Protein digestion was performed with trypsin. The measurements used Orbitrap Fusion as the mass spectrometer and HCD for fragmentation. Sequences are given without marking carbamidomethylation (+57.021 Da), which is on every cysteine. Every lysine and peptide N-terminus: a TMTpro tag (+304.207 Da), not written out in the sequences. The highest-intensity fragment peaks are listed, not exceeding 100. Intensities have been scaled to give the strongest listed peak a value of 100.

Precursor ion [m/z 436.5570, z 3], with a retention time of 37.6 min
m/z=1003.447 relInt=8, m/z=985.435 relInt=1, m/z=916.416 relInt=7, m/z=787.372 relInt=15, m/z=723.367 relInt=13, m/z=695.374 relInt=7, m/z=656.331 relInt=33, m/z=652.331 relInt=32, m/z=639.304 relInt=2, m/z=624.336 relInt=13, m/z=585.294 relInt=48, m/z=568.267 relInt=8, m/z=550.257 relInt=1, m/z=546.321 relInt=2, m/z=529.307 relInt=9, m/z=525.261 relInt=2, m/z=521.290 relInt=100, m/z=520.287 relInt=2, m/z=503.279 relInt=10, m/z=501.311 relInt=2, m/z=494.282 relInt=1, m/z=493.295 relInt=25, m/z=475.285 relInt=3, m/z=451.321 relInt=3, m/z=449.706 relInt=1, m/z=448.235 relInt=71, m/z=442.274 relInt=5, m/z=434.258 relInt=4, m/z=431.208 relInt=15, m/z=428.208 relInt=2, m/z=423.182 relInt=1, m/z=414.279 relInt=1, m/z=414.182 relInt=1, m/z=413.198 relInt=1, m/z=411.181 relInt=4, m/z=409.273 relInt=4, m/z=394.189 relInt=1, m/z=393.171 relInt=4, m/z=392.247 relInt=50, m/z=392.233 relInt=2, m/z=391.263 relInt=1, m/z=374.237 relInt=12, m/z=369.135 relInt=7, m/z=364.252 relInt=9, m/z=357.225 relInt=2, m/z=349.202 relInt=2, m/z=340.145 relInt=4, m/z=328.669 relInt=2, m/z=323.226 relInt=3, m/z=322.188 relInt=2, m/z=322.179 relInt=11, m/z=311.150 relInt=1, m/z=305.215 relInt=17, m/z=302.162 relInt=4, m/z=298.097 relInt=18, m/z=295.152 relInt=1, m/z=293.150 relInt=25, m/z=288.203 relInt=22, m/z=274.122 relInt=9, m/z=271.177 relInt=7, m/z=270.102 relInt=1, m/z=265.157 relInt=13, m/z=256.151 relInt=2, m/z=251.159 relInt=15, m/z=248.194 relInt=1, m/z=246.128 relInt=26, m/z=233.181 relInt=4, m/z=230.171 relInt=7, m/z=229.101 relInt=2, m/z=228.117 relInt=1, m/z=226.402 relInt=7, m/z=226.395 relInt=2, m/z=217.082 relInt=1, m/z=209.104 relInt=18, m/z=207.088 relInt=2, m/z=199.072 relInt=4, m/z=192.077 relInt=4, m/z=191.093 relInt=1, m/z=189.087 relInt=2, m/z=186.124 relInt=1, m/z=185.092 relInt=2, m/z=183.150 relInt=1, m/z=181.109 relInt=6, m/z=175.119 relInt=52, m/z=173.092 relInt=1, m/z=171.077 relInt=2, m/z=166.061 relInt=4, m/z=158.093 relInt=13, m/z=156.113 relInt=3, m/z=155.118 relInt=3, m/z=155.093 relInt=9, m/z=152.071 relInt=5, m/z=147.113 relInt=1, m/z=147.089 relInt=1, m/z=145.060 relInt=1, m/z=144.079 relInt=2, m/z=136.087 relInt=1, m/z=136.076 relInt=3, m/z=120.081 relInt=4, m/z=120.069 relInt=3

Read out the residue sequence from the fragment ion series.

In neutral form, the 3+ precursor at m/z 436.5570 has a mass of 1306.649 Da.

y series, C-terminal end first, starting from the mass of water plus a proton (19.018):
y1 175.119: +156.101 = R
y2 288.203: +113.084 = L/I
y3 448.235: +160.032 = C(+57.02)
y4 585.294: +137.059 = H
y5 656.331: +71.037 = A
y6 787.372: +131.041 = M
y7 916.416: +129.044 = E
From the end of the y ladder to the whole peptide (MH+): 391.24 = S with the terminal +304.21

b ladder as read from the N-terminus, with a proton (1.007) as the base:
b1 392.247: +391.240 = S with the terminal +304.21
b2 521.290: +129.043 = E
b3 652.331: +131.041 = M
b4 723.367: +71.036 = A

SEMAHCLR matches; calculated mass 1306.645 Da. The steps do not tell L from I, so the letters chosen there are not shown by the ladders.

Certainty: very strong, 99%
Assigned peaks:
175.119,y1 +R
288.203,y2 +L
448.235,y3 +C
585.294,y4 +H
293.150,y4²⁺
656.331,y5 +A
328.669,y5²⁺
787.372,y6 +M
394.189,y6²⁺
916.416,y7 +E
392.247,b1 +S
521.290,b2 +E
652.331,b3 +M
723.367,b4 +A
158.093,y1-NH3
271.177,y2-NH3
431.208,y3-NH3
568.267,y4-NH3
639.304,y5-NH3
449.706,y7-H2O²⁺
503.279,b2-H2O
364.252,a1
493.295,a2
624.336,a3
695.374,a4
181.109,AH-CO internal
209.104,AH internal
246.128,CL-CO internal
270.102,HC-CO internal
274.122,CL internal
298.097,HC internal
340.145,MAH internal
369.135,AHC internal
411.181,HCL internal
305.215,intact tag